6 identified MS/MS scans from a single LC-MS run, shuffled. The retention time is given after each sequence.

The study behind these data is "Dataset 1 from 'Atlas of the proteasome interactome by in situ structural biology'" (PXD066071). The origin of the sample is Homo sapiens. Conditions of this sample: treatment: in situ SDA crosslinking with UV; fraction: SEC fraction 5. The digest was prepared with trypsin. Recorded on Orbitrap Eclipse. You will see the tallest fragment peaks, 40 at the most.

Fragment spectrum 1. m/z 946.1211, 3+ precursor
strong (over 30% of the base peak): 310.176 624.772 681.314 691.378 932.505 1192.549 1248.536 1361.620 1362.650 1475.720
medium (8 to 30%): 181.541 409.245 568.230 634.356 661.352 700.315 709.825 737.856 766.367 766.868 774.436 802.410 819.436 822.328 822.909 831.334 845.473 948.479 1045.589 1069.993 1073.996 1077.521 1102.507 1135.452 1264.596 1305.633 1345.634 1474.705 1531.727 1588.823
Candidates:
* EMRPLGC(cam)C(cam)MILIGIDEEQGPQVYK, probability 0.99
Fragment assignments:
- y2, 310.18
- y3, 409.25
- y5, 634.36
- y6, 691.38
- y7, 819.44
- y8, 948.48
- y9, 1077.52
- y10, 1192.55
- y11, 1305.63
- y12, 1362.65
- y14, 1588.82
- b9, 1135.45
- b9^2, 568.23
- b10, 1248.54
- b10^2, 624.77
- b11, 1361.62
- b11^2, 681.31
- b12, 1474.71
- b12^2, 737.86
- b13, 1531.73
- b13^2, 766.37
- b14^2, 822.91
- b23^2, 1345.63
- y7-17, 802.41
- b13^2 M+1, 766.87
- b12 M+1, 1475.72
RT (min): 28.6

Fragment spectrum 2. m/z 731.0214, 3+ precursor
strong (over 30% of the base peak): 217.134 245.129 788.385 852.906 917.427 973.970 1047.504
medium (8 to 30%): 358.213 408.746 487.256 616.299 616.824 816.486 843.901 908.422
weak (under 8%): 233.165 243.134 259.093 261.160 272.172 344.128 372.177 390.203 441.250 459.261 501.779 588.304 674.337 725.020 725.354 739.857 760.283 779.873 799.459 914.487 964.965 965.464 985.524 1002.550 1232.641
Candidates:
* PFLEEPMDTEADLQFRPR, probability 0.99
Fragment assignments:
- y2, 272.17
- y6, 816.49
- y6^2, 408.75
- y8, 1002.55
- y8^2, 501.78
- y10, 1232.64
- y10^2, 616.82
- y11^2, 674.34
- y12^2, 739.86
- y13^2, 788.39
- y14^2, 852.91
- y15^2, 917.43
- y16^2, 973.97
- y17^2, 1047.50
- b2, 245.13
- b3, 358.21
- b4, 487.26
- b5, 616.30
- y6-17, 799.46
- y7-17, 914.49
- y8-17, 985.52
- y13-17^2, 779.87
- y14-18^2, 843.90
- y15-18^2, 908.42
- y16-18^2, 964.97
- y16-17^2, 965.46
- a2, 217.13
- a4, 459.26
- a5, 588.30
- parent-18^3, 725.02
- parent-17^3, 725.35
- FL-28 internal, 233.17
- LE internal, 243.13
- EE internal, 259.09
- FL internal, 261.16
- PMD internal, 344.13
- LEE internal, 372.18
- FLE internal, 390.20
RT (min): 63.0

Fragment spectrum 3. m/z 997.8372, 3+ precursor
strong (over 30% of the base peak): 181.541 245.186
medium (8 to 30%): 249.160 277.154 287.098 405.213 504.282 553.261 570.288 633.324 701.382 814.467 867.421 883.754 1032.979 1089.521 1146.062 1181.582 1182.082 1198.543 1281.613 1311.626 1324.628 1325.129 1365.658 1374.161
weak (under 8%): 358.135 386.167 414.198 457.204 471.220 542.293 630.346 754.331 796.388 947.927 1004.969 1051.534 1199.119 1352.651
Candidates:
* LYQVEYAMEAIGHAGTC(cam)LGILANDGVLL, probability 0.99
Fragment assignments:
- y2, 245.19
- y6, 630.35
- y7, 701.38
- y8, 814.47
- b2, 277.15
- b3, 405.21
- b4, 504.28
- b5, 633.32
- b6, 796.39
- b7, 867.42
- b10, 1198.54
- b11, 1311.63
- b17^2, 947.93
- b19^2, 1032.98
- b20^2, 1089.52
- b21^2, 1146.06
- b22^2, 1181.58
- b25^2, 1324.63
- b26^2, 1374.16
- b26-17^2, 1365.66
- a2, 249.16
- NDG internal, 287.10
- ANDG internal, 358.14
- NDGV internal, 386.17
- LAND internal, 414.20
- b22^2 M+1, 1182.08
- b25^2 M+1, 1325.13
RT (min): 80.0

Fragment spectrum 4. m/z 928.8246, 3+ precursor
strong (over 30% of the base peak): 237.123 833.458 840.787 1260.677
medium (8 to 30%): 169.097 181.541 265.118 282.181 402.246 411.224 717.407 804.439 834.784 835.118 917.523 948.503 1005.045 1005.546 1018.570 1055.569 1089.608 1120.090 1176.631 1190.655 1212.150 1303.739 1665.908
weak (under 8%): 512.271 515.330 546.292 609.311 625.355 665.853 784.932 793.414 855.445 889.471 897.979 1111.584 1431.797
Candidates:
* TYPALETLTEPHQLTATLSCVIGVAR, probability 0.99
Fragment assignments:
- y4, 402.25
- y5, 515.33
- y7, 717.41
- y8, 804.44
- y9, 917.52
- y10, 1018.57
- y11, 1089.61
- y12, 1190.66
- y13, 1303.74
- y14, 1431.80
- y15^2, 784.93
- y16, 1665.91
- y16^2, 833.46
- y17^2, 897.98
- y18^2, 948.50
- y19^2, 1005.05
- y20^2, 1055.57
- y21^2, 1120.09
- y22^2, 1176.63
- y23^2, 1212.15
- y24^2, 1260.68
- y24^3, 840.79
- b2, 265.12
- b5, 546.29
- b8, 889.47
- y21-17^2, 1111.58
- a2, 237.12
- PA internal, 169.10
- PAL internal, 282.18
- PALE internal, 411.22
- PALET internal, 512.27
- PALETL internal, 625.36
- y19^2 M+1, 1005.55
RT (min): 46.7

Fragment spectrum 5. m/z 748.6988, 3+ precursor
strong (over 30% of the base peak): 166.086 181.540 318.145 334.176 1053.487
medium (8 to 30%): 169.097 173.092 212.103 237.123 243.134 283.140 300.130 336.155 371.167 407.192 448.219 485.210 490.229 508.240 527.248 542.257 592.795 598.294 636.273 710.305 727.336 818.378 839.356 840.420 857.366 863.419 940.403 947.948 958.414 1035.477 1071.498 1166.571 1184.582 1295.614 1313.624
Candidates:
* ATYATSDFTLLELNNAANPAF, probability 0.99
Fragment assignments:
- y1, 166.09
- y2, 237.12
- y3, 334.18
- y4, 448.22
- y8, 818.38
- b2, 173.09
- b3, 336.16
- b4, 407.19
- b5, 508.24
- b7, 710.31
- b8, 857.37
- b9, 958.41
- b10, 1071.50
- b11, 1184.58
- b12, 1313.62
- b3-18, 318.15
- b5-18, 490.23
- b8-18, 839.36
- b9-18, 940.40
- b10-18, 1053.49
- b11-18, 1166.57
- b12-18, 1295.61
- PA internal, 169.10
- NP internal, 212.10
- LE internal, 243.13
- ANP internal, 283.14
- NNA internal, 300.13
- NNAA internal, 371.17
RT (min): 60.5

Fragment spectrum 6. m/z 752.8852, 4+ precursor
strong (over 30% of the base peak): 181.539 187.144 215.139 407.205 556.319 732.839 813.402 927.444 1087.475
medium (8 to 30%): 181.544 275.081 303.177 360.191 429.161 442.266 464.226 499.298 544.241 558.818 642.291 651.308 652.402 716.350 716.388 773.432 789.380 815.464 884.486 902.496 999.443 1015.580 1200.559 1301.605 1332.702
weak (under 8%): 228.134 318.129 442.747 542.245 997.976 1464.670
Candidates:
* TILNPIYSITTDVLYTIC(cam)NPC(cam)GPVQR, probability 0.99
Fragment assignments:
- y2, 303.18
- y4, 499.30
- y5, 556.32
- y6, 716.35
- y7, 813.40
- y7^2, 407.21
- y8, 927.44
- y8^2, 464.23
- y9, 1087.48
- y9^2, 544.24
- y10, 1200.56
- y11, 1301.61
- y11^2, 651.31
- y12, 1464.67
- y12^2, 732.84
- y13^2, 789.38
- b2, 215.14
- b4, 442.27
- b6, 652.40
- b7, 815.46
- b8, 902.50
- b9, 1015.58
- b12, 1332.70
- b8-18, 884.49
- a2, 187.14
- LN internal, 228.13
- C(cam)N internal, 275.08
- TTD internal, 318.13
RT (min): 80.8